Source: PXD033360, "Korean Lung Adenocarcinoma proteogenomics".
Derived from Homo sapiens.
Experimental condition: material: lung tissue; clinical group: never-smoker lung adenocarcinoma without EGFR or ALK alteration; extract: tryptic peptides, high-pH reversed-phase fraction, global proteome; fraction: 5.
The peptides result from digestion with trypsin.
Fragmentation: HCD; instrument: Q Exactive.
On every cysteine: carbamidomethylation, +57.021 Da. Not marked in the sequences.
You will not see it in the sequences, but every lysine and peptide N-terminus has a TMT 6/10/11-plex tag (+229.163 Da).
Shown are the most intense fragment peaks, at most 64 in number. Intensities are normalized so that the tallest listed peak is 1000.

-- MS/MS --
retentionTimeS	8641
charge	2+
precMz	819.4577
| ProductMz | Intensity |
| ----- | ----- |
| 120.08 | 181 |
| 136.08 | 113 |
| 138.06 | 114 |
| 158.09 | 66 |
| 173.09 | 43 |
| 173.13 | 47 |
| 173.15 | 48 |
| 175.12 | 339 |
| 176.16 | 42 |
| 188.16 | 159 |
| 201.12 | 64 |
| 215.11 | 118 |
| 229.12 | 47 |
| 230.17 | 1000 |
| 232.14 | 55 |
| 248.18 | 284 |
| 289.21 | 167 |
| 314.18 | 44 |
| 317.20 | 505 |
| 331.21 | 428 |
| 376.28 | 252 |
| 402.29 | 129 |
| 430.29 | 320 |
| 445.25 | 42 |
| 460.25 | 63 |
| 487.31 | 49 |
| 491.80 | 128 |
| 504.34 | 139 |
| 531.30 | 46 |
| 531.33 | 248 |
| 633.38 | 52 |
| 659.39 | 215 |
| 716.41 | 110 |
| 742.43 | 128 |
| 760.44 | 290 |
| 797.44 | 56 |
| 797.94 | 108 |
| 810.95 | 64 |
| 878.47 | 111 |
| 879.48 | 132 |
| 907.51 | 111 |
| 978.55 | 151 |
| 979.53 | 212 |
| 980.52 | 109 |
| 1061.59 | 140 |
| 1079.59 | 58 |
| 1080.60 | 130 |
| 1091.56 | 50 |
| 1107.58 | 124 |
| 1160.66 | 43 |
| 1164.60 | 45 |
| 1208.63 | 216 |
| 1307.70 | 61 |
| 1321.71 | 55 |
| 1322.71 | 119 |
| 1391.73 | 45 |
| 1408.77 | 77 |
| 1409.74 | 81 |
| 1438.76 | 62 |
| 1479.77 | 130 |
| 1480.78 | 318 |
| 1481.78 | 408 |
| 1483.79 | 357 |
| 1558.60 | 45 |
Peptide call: SLTQTFATVEVGR, 99%
Modifications: only the fixed ones
Formula: C69[13C]4H121N18[15N]O23
Precursor mass error: +1.3 ppm
Share of listed intensity explained: 57%
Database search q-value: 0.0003
From protein: Deoxynucleotidyltransferase terminal-interacting protein 2 (DNTTIP2, Q5QJE6)
Location: 362-374
Precursor neutral mass: 1636.901 Da
Residues the ladder does not order: none
Explained peaks: immonium F = 120.08, y1-NH3 = 158.09, internal AT = 173.09, internal TV-CO = 173.13, y1 = 175.12, internal TV = 201.12, y2-NH3 = 215.11, internal VE = 229.12, intact tag = 230.17, y2 = 232.14, a1 = 289.21, y3-NH3 = 314.18, b1 = 317.20, y3 = 331.21, a2 = 402.29, b2 = 430.29, y4 = 460.25, b3 = 531.33, b4 = 659.39, b5-H2O = 742.43, b5 = 760.44, y8 = 878.47, b6 = 907.51, b7 = 978.55, b8-H2O = 1061.59, b8 = 1079.59, y10 = 1107.58, b9-H2O = 1160.66, y11 = 1208.63, b10 = 1307.70, y12 = 1321.71